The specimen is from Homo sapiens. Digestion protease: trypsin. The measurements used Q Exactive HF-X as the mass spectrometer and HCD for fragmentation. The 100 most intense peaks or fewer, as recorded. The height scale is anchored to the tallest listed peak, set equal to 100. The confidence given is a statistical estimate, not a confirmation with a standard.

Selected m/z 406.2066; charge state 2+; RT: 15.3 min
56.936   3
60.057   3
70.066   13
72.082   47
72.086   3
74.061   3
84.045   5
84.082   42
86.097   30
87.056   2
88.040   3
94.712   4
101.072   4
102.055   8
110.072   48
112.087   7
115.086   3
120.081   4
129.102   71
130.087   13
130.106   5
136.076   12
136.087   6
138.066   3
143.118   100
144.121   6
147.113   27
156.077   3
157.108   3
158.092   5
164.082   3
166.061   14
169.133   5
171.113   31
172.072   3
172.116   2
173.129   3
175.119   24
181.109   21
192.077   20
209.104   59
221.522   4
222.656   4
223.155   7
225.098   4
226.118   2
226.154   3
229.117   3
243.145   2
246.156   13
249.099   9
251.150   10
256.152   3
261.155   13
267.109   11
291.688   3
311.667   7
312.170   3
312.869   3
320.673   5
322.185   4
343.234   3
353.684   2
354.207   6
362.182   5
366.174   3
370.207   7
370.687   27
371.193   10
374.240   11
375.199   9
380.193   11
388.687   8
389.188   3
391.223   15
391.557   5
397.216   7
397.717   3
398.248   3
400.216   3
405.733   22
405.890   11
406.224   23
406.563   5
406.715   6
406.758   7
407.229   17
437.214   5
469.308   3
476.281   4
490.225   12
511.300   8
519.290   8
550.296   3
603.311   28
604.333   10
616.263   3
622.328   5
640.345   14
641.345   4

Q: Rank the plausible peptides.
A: {"AHLDEAR": "secure, 99%"}

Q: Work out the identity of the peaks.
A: 84.045 E-H2O immonium, 86.097 L/I immonium, 88.040 D immonium, 102.055 E immonium, 110.072 H immonium, 112.087 R-NH3 immonium, 157.108 y1-H2O+, 158.092 y1-NH3+, 175.119 y1+, 181.109 a2+, 209.104 b2+, 246.156 y2+, 322.185 b3+, 370.687 y6++, 375.199 y3+, 437.214 b4+, 490.225 y4+, 603.311 y5+

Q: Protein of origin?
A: E3 ubiquitin-protein ligase BRE1A (RNF20, Q5VTR2), residues 400 to 406.

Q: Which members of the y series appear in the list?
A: y1, y2, y3, y4, y5 and y6.